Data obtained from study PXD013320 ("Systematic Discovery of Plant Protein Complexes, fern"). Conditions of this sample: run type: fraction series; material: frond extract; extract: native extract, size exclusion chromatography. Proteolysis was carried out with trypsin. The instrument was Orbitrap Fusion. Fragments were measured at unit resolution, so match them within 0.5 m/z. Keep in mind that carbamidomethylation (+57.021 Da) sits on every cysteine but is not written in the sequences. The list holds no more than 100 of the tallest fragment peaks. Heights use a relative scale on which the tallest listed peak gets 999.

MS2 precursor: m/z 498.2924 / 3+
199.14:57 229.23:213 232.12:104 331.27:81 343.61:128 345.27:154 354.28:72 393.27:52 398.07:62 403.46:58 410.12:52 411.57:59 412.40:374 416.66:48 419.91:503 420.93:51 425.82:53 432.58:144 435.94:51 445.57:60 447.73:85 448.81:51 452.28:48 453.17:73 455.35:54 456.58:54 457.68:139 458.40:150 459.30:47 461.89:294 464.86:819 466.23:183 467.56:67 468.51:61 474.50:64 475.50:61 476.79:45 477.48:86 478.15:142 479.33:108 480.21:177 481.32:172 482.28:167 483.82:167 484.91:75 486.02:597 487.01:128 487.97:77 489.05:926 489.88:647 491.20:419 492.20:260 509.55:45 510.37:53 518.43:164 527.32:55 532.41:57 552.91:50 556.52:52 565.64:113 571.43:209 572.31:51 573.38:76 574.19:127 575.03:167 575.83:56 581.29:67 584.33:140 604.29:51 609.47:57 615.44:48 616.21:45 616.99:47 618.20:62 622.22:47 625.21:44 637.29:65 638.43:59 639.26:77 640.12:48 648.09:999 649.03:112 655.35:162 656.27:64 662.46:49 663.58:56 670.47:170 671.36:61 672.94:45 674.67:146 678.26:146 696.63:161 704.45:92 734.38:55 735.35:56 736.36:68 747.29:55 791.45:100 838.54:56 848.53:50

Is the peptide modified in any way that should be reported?
The answer is no.

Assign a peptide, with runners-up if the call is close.
TPFTAHPAVLLLGR, near certain, 99%

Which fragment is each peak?
y2 at 232.12 | y3 at 345.27 | y4 at 458.40 | y5 at 571.43 | y6 at 670.47 | y8 at 838.54 | y8 2+ at 419.91 | y12 2+ at 648.09 | y12 3+ at 432.58 | y13 2+ at 696.63 | y13 3+ at 464.86 | b2 at 199.14 | b6 at 655.35 | b8 2+ at 412.40 | b9 2+ at 461.89 | b11 2+ at 575.03 | b10 2+ or b5 at 518.43 | y4 13C at 459.30 | y5 13C at 572.31 | b6 13C at 656.27 | y6 13C at 671.36

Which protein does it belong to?
Alcohol dehydrogenase (KP509_38G022800, A0A8T2Q2W6), residues 302 to 315.

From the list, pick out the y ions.
y2, y3, y4, y5, y6, y8, y12 and y13.

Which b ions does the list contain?
b2, b6, b8, b9 and b11.